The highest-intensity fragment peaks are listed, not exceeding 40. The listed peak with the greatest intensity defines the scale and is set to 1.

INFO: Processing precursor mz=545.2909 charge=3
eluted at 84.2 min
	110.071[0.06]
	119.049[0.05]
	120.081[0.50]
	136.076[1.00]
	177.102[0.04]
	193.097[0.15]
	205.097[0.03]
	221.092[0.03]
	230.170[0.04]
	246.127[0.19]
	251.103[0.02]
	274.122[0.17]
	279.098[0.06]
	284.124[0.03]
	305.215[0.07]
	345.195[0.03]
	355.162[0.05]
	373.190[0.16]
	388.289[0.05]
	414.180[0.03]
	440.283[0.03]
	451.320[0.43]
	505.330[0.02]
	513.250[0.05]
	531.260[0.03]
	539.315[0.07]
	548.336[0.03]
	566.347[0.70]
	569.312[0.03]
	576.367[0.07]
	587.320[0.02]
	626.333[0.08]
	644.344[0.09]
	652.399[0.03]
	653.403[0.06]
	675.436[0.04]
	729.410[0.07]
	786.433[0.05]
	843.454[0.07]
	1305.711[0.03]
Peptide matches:
#1 C[Carbamidomethyl]LVLTGFGGYDK[TMTpro] (99%)
Elemental formula: C68[13C]7H117N15[15N]2O21S
Precursor error: +0.2 ppm
Matched intensity: 85%
Backbone bonds with an ion: 9 of 11
Source protein: Synaptic vesicle membrane protein VAT-1 homolog (Vat1, Q3MIE4)
Residues: 61-72
Taxon: Rattus norvegicus
Measured neutral mass: 1632.851 Da
Order taken from the database: C1-L2, L4-T5
Assignments: 451.320 y1+; 566.347 y2+; 729.410 y3+; 786.433 y4+; 843.454 y5+; 274.122 b2+; 373.190 b3+; 587.320 b5+; 644.344 b6+; 548.336 y2-H2O+; 569.312 b5-H2O+; 626.333 b6-H2O+; 246.127 a2+; 345.195 a3+; 177.102 int(GF-CO); 193.097 int(GY-CO); 205.097 int(GF); 221.092 int(GY); 251.103 int(YD-CO); 279.098 int(YD); 120.081 imm. F; 136.076 imm. Y; 305.215 whole tag

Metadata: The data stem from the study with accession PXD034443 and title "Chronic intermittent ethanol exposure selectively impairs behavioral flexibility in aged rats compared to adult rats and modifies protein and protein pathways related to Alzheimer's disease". Organism of origin: Rattus norvegicus. Conditions of this sample: material: hippocampus; time: young adult (8 weeks old at start); tmt mix: ethanol gavage and water gavage rats; fraction: 5. Proteins were proteolysed with trypsin. Mass spectrometer used: Q Exactive HF.